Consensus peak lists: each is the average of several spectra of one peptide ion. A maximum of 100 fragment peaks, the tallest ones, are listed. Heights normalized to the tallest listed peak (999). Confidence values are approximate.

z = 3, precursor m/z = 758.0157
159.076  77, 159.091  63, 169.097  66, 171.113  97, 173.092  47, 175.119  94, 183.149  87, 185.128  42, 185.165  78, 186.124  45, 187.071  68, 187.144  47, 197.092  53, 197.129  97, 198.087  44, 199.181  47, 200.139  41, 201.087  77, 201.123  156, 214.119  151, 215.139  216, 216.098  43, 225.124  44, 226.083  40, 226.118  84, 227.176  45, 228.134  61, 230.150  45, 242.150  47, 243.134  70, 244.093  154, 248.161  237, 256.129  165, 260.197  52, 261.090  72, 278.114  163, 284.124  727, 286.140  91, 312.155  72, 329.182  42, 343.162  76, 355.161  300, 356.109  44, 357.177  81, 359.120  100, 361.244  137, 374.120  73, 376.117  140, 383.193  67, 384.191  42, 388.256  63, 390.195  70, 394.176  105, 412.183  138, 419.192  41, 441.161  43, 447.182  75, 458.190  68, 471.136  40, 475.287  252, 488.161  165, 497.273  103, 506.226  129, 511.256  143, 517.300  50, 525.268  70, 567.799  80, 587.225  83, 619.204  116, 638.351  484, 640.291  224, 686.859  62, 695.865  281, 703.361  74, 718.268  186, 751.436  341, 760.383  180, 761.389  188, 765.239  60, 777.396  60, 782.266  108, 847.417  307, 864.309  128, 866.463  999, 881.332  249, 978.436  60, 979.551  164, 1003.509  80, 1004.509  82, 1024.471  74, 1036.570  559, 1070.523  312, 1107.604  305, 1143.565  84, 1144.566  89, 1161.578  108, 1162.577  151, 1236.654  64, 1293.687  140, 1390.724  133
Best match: VN[Deamidated]EDEMYPGEAGIDIYNLTK, probability 0.99
Molecular formula: C99H150N22O37S
From protein: DNA-directed RNA polymerase subunit beta (rpoB, P0A8V2)
Location: 736-755
Peak identities: y2 248.161, y3 361.244, y4 475.287, y5 638.351, y6 751.436, y7 866.463, y8 979.551, y9 1036.570, y10 1107.604, y11 1236.654, y13 1390.724, y13++ 695.865, y14++ 777.396, y2-H2O 230.150, y13-H2O++ 686.859, b2-H2O 197.092, b4-H2O 441.161, b7-H2O 864.309, int. AGI 242.150, int. PGE 284.124, int. GID 286.140, int. NLT 329.182, int. PGEA 355.161, int. EDE-H2O 356.109, int. AGID 357.177, int. EDE 374.120, int. DEM 376.117, int. PGEAG 412.183, int. YPGE 447.182, int. DIYN 506.226, int. PGEAGI 525.268

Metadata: Organism of origin: Escherichia coli. Fragmentation mode: HCD.